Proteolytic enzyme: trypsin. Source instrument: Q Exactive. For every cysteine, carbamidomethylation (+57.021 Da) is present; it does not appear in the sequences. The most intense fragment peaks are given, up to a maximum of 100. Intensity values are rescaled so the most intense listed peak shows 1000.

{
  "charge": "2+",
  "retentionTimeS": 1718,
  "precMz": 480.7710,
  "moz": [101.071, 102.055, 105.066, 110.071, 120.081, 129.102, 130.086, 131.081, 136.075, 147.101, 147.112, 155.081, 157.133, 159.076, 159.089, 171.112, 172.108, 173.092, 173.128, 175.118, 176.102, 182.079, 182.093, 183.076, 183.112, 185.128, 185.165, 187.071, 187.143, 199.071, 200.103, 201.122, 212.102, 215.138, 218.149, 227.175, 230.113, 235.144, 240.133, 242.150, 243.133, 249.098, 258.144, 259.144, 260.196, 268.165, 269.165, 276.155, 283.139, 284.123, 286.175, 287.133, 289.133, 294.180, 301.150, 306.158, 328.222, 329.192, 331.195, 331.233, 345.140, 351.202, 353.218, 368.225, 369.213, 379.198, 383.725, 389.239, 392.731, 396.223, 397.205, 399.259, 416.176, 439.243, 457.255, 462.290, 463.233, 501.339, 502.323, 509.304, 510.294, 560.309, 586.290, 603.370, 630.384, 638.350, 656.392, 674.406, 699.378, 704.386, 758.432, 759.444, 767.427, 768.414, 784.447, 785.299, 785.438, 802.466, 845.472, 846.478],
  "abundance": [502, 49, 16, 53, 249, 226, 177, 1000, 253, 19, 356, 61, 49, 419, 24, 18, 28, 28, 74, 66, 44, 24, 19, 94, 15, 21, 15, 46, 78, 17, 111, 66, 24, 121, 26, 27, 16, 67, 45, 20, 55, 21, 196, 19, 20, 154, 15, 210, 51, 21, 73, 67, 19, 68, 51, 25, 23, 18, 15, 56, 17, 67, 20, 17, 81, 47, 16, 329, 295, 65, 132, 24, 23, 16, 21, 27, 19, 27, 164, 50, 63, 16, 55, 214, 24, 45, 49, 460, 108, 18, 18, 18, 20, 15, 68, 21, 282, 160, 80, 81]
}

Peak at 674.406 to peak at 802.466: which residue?
Observed difference: 128.060. Matching residue: glutamine (Q). Residue mass: 128.059.

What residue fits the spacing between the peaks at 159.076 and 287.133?
The difference is 128.057, which corresponds to glutamine (Q), residue mass 128.059.

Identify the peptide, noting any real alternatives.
{"SAQATLLEK": "confident"}

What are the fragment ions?
y1 +K (147.112), y2 +E (276.155), y3 +L (389.239), y4 +L (502.323), y5 +T (603.370), y6 +A (674.406), y7 +Q (802.466), b2 +SA (159.076), b3 +Q (287.133), y1-H2O (129.102), y1-NH3 (130.086), y2-H2O (258.144), y6-H2O (656.392), y6-NH3++ (329.192), y7-H2O (784.447), y7-NH3 (785.438), y7-H2O++ (392.731), a2 (131.081), internal AT-H2O (155.081), internal AQ-CO (172.108), internal AT (173.092), internal TL-CO (187.143), internal AQ (200.103), internal TL (215.138), internal LL (227.175), internal LE (243.133), internal ATL-H2O (268.165), internal QAT-H2O (283.139), internal ATL (286.175), internal QAT (301.150), internal TLL (328.222), internal ATLL (399.259), Q immonium (101.071), E immonium (102.055)

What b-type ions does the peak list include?
b2 and b3.

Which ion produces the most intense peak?
At m/z 131.081 the ion is a2, which denotes the first 2 residues (SA), charge 1+, minus CO.